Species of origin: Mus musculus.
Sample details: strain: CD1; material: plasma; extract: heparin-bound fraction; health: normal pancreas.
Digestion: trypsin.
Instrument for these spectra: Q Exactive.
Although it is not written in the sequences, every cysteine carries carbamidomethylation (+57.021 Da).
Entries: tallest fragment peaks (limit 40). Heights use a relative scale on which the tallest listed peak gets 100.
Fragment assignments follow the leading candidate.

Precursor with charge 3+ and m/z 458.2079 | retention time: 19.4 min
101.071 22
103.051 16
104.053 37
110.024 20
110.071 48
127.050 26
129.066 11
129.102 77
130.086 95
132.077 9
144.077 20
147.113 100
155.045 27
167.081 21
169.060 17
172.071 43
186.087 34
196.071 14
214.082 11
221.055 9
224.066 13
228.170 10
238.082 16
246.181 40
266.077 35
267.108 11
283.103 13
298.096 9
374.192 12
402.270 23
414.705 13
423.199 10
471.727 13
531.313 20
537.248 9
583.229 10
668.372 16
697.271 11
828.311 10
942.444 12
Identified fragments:
101.071: imm. Q
104.053: imm. M
110.071: imm. H
129.102: y1-H2O
130.086: y1-NH3
144.077: a2
147.113: y1
155.045: b2-NH3
172.071: b2
186.087: internal GQ
228.170: y2-H2O
246.181: y2
267.108: internal HE
283.103: b3-NH3
298.096: internal CH
402.270: y4
414.705: y7 2+
423.199: internal HEGV
471.727: y8 2+
531.313: y5
537.248: y9 2+
668.372: y6
942.444: y8
Best hit: NGQMNCHEGVVK - 0.99
Theoretical neutral mass: 1371.6024 Da | Cleavages seen: 9 of 11 | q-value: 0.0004 | Protein: Ribonuclease 4 (Rnase4, Q9JJH1) | Position in protein: 95-106 | Protein's organism: Mus musculus